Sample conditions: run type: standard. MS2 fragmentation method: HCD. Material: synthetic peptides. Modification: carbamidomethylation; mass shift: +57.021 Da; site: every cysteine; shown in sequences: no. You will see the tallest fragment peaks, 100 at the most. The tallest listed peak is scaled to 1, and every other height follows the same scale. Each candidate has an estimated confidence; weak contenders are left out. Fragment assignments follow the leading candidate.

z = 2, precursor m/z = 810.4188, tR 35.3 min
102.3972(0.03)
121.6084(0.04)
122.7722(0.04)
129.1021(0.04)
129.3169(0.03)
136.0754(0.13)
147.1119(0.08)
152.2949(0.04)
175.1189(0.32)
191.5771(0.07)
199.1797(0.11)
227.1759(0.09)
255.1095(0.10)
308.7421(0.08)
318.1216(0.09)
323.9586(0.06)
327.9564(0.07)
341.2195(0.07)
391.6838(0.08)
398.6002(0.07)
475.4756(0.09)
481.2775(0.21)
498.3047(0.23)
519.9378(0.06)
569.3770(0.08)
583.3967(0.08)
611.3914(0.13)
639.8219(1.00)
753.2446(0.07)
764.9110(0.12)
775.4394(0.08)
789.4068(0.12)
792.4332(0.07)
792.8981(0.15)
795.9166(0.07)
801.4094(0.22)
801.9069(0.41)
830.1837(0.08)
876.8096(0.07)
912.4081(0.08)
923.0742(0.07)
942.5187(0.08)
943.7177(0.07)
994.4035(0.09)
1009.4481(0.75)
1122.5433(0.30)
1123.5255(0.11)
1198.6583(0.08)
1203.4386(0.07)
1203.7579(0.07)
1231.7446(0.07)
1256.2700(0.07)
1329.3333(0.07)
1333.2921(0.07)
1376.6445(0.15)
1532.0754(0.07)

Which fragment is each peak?
y1 (175.1189) | y7 (912.4081) | y8 (1009.4481) | y9 (1122.5433) | y10++ (639.8219) | b2 (227.1759) | b4 (498.3047) | b5 (611.3914) | b10 (1198.6583) | y2-NH3 (318.1216) | y11-NH3 (1376.6445) | b4-NH3 (481.2775) | a2 (199.1797) | a5 (583.3967) | precursor-H2O++ (801.4094) | precursor-NH3++ (801.9069)

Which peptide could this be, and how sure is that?
LLDRLPSFQQSCR
Certainty: 99%

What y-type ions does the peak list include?
y1, y7, y8, y9 and y10.

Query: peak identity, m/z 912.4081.
It is y7 at m/z 912.4081: the last 7 residues (SFQQSCR), charge 1+.